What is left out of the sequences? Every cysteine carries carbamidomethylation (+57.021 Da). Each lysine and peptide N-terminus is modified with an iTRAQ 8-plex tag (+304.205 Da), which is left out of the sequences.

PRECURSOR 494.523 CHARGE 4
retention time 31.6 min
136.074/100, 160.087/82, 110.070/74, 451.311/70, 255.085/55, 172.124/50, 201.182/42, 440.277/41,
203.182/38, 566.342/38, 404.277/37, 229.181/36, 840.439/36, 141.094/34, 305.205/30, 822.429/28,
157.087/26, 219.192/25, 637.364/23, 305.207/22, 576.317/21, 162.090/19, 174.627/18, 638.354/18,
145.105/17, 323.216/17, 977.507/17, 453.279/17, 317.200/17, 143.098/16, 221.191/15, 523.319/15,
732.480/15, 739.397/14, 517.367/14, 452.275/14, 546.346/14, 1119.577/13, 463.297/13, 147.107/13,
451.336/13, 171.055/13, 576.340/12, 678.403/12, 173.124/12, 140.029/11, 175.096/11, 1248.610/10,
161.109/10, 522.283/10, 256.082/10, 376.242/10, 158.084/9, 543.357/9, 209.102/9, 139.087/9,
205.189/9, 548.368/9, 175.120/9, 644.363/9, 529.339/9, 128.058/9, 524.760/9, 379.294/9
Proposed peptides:
1) VGDYTHAAEYLK, 99%
Mods: only the fixed ones; Formula: C76[13C]14H139N21[15N]2O26; Calculated monoisotopic mass: 1974.0672 Da; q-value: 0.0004; Protein's organism: Mus musculus; Measured neutral mass: 1974.063 Da; Stretches of unproven order: G2-D3, Y10-L11
Annotation: 110.070 -> immonium H; 136.074 -> immonium Y; 404.277 -> b1; 451.311 -> y1; 576.340 -> b3; 739.397 -> b4; 822.429 -> b5-H2O; 840.439 -> b5; 977.507 -> b6; 1119.577 -> b8; 1248.610 -> b9

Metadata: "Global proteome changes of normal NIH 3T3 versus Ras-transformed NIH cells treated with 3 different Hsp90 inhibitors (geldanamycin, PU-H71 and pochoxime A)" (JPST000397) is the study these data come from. organism=Mus musculus. The sample: material: cultured fibroblast cells; time: 24 h treatment; medium: DMEM with 10% fetal bovine serum; mixed in run: normal NIH-3T3 and Ras-transformed NIH-3T3 cells treated with vehicle (DMSO), geldanamycin, PU-H71 or pochoxime A. Proteolytic enzyme: trypsin. Acquired on TripleTOF 5600.